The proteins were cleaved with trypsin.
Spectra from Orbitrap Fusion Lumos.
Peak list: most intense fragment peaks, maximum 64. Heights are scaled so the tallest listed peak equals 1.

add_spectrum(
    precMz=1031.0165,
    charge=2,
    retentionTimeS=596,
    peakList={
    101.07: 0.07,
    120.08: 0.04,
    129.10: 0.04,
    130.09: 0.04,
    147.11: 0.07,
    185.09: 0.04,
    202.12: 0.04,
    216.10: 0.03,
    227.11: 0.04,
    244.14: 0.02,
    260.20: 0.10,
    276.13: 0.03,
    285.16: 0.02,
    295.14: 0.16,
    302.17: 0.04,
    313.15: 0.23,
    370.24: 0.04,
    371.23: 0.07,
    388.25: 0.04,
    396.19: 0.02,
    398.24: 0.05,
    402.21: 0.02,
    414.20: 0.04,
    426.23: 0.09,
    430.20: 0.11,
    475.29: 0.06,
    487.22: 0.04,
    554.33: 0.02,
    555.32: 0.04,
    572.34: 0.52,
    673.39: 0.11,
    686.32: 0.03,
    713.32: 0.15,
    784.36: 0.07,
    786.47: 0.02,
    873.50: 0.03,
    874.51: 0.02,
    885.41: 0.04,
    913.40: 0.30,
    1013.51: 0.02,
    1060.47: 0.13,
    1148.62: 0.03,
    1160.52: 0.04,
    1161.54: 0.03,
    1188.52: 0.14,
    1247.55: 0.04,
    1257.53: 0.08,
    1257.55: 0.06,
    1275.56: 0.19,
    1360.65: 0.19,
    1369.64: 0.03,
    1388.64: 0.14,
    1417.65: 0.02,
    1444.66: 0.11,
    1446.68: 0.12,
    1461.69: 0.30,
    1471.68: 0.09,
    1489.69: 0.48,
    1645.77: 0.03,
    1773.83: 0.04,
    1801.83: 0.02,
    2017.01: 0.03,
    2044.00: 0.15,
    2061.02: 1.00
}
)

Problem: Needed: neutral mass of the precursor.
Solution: With 1.00728 as the proton mass, (m/z − 1.00728) × 2 = 2060.018 Da.

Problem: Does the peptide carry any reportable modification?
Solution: No, nothing to report.

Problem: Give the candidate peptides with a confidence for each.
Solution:
1) SRGEGPEAEFQSLTPSQIK - 0.99

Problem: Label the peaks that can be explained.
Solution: 147.11 [y1]; 260.20 [y2]; 388.25 [y3]; 475.29 [y4]; 572.34 [y5]; 673.39 [y6]; 786.47 [y7]; 873.50 [y8]; 1148.62 [y10]; 244.14 [b2]; 430.20 [b4]; 487.22 [b5]; 713.32 [b7]; 784.36 [b8]; 913.40 [b9]; 1060.47 [b10]; 1188.52 [b11]; 1275.56 [b12]; 1388.64 [b13]; 1489.69 [b14]; 1801.83 [b17]; 129.10 [y1-H2O]; 130.09 [y1-NH3]; 370.24 [y3-H2O]; 371.23 [y3-NH3]; 554.33 [y5-H2O]; 555.32 [y5-NH3]; 227.11 [b2-NH3]; 1257.55 [b12-H2O]; 1471.68 [b14-H2O]; 402.21 [a4]; 885.41 [a9]; 1360.65 [a13]; 1461.69 [a14]; 1773.83 [a17]; 2061.02 [prec]; 185.09 [int. PS]; 216.10 [int. QS]; 276.13 [int. FQ]; 295.14 [int. PSQ-H2O]; 302.17 [int. SLT]; 313.15 [int. PSQ]; 414.20 [int. TPSQ]; 426.23 [int. PSQI]; 101.07 [imm(Q)]; 120.08 [imm(F)]

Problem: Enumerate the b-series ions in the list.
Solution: b2, b4, b5, b7, b8, b9, b10, b11, b12, b13, b14 and b17.

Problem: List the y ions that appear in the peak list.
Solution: y1, y2, y3, y4, y5, y6, y7, y8 and y10.

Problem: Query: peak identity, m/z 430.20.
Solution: The peak at m/z 430.20 is assigned to b4, which represents the first 4 residues (SRGE), charge 1+.